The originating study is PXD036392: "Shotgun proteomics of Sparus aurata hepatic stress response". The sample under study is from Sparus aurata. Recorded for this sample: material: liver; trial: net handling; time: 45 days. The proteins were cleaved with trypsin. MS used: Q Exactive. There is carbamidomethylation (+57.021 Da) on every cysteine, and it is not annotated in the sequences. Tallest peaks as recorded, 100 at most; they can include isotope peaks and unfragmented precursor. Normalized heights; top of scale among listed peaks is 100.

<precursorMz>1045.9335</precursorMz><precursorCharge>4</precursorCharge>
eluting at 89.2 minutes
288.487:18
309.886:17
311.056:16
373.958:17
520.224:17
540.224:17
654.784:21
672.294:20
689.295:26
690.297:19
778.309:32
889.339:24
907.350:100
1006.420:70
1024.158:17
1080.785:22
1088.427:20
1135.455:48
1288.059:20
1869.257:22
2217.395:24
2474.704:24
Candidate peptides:
  TETVEEPIDEDAEATEEPEKETDEEEAEVEEEEEDK 60%
  other 40%
Ion assignments: 520.224 [y4+], 689.295 [b6+], 690.297 [b6+ isotope], 778.309 [y6+], 889.339 [y7-H2O+], 907.350 [y7+], 1006.420 [y8+], 1135.455 [y9+]